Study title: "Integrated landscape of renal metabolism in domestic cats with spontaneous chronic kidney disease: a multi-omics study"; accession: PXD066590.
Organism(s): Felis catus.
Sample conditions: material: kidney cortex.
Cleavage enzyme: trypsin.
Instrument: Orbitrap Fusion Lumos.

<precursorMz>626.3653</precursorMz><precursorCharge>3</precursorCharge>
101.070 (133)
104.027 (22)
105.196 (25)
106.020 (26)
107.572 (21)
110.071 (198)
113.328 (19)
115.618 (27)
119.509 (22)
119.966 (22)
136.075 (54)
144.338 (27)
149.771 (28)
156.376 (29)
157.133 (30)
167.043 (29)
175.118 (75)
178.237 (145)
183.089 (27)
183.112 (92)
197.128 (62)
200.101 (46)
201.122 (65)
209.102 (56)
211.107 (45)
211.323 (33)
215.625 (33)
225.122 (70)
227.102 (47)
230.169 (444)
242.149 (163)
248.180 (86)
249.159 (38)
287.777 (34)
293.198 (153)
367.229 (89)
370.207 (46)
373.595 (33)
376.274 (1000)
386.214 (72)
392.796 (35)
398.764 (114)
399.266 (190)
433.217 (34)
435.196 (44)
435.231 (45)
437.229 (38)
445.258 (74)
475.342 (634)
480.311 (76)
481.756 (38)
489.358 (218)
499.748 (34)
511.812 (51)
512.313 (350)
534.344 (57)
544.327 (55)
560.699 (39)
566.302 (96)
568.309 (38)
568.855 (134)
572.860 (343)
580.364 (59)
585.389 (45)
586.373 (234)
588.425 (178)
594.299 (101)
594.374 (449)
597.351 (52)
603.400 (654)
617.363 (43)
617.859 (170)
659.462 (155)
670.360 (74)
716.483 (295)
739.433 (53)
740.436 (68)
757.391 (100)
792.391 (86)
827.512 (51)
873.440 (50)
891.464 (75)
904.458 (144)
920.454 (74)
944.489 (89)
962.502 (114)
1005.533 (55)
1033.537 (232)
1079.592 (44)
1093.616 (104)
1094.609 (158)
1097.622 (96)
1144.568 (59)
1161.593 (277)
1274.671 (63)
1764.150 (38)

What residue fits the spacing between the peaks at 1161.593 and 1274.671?
Taking the difference yields 113.078, in agreement with leucine or isoleucine (L/I), residue mass 113.084.

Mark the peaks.
imm. Q	101.070
imm. H	110.071
internal LS-18	183.112
internal AQ	200.101
internal LS	201.122
b(2)-17	225.122
tag ion	230.169
b(2)	242.149
b(3)	370.207
y(1)	376.274
internal SHPL	435.231
b(8)-18^2	437.229
y(2)	475.342
b(9)^2	481.756
a(5)	566.302
internal PLSAAQ	568.309
y(3)-18	585.389
y(3)-17	586.373
b(5)	594.299
y(3)	603.400
y(4)	716.483
y(5)-17	827.512
b(8)	891.464
b(9)-18	944.489
b(9)	962.502
b(10)	1033.537
b(11)-17	1144.568
b(11)	1161.593
b(12)	1274.671

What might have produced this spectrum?
LQQSHPLSAAQIQVK[TMT6plex]
Confidence: very strong, 99%
Alternative assignments: -

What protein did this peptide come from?
Spectrin alpha, non-erythrocytic 1 (SPTAN1, A0ABI8AFI9), residues 321 to 335.

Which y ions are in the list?
y1, y2, y3 and y4.

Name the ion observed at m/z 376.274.
m/z 376.274 is identified as y(1), representing the last residue (K), charge 1+.